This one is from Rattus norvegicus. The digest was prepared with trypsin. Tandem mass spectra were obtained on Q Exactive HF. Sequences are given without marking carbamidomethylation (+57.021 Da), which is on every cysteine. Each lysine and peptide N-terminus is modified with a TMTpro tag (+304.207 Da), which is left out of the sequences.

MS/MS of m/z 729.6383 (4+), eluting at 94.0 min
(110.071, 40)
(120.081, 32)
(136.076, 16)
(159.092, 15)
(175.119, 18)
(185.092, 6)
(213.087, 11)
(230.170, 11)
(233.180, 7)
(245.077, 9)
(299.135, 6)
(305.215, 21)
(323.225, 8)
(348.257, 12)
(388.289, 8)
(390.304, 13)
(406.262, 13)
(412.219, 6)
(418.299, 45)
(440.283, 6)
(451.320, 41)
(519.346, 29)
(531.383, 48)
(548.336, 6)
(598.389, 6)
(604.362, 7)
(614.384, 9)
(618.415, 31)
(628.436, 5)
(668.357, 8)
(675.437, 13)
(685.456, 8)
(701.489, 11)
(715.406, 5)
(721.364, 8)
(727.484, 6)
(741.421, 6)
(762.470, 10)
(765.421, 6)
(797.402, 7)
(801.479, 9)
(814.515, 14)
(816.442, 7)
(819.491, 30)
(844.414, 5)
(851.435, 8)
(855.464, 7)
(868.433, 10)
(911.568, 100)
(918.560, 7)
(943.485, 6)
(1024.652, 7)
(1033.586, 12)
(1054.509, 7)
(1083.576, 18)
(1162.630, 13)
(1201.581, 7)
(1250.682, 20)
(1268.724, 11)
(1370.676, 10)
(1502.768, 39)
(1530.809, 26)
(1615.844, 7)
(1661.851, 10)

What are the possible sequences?
TFDEWKDMIPDLSDYK (almost certain, 99%)

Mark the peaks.
120.081 F immonium; 136.076 Y immonium; 159.092 W immonium; 305.215 tag ion; 406.262 b1; 451.320 y1; 614.384 y2; 668.357 b3; 797.402 b4; 816.442 y4; 1530.809 b7; 1661.851 b8

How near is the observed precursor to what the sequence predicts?
Error in ppm: -0.1 (calculated m/z 729.6384).

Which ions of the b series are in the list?
b1, b3, b4, b7 and b8.

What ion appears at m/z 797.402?
The ion at m/z 797.402 is b4, corresponding to the first 4 residues (TFDE), charge 1+.